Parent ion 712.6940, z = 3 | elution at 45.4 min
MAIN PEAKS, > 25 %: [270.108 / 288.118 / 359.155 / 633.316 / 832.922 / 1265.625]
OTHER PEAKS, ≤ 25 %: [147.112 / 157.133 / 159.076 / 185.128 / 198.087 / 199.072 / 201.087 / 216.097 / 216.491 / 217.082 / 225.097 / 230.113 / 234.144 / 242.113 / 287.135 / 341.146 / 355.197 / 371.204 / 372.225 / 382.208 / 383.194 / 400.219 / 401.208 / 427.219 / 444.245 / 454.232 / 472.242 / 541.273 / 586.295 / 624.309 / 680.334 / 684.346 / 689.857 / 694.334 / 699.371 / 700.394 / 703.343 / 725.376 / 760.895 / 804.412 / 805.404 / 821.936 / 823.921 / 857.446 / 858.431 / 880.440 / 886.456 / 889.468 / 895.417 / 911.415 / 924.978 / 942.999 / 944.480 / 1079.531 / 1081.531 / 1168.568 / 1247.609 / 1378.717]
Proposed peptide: ASEALGSAALPSHSSAISQHSK
Certainty: high
Could also be: -
Modifications: none
Chemical formula: C89H146N28O33
Calculated mass: 2135.0607 Da
Matched intensity: 84%
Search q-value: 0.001
Source protein: Alpha-ketoglutarate dehydrogenase component 4 (Kgd4, Q9CQX8)
Location: 35-56
Organism: Mus musculus
Peptide ends: one end was not made by the enzyme
Order taken from the database: A1-S2, S15-A16, S18-Q19
Matched peaks:
* 147.112 = y1+
* 157.133 = internal AL-CO
* 159.076 = b2+
* 185.128 = internal AL
* 198.087 = internal SQ-H2O
* 199.072 = internal SE-H2O
* 201.087 = internal EA
* 216.097 = internal SQ
* 217.082 = internal SE
* 225.097 = internal SH
* 230.113 = internal SAA
* 234.144 = y2+
* 270.108 = b3-H2O+
* 287.135 = internal GSAA
* 288.118 = b3+
* 341.146 = b4-H2O+
* 359.155 = b4+
* 371.204 = y3+
* 400.219 = internal AISQ
* 444.245 = a5+
* 454.232 = b5-H2O+
* 472.242 = b5+
* 541.273 = y10++
* 586.295 = y5+
* 624.309 = y12-H2O++
* 633.316 = y12++
* 689.857 = y13++
* 699.371 = y6+
* 725.376 = y14++
* 760.895 = y15++
* 804.412 = y16++
* 823.921 = y17-H2O++
* 832.922 = y17++
* 857.446 = y8+
* 889.468 = y18++
* 924.978 = y19++
* 944.480 = y9+
* 1081.531 = y10+
* 1168.568 = y11+
* 1247.609 = y12-H2O+
* 1265.625 = y12+
* 1378.717 = y13+

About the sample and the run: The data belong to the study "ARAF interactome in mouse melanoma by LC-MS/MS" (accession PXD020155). Taxonomy: Mus musculus. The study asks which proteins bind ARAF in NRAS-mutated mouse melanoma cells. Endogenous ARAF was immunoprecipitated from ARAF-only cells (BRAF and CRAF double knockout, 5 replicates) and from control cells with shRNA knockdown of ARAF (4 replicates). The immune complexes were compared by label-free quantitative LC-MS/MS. Experimental condition: strain: NRAS-mutated mouse melanoma cells; material: cultured melanoma cells; medium: HAM F-12 with 10% fetal bovine serum; extract: anti-ARAF immunoprecipitation, on-bead tryptic digest. Proteins were subjected to digestion with trypsin. Acquisition: HCD on Q Exactive HF-X.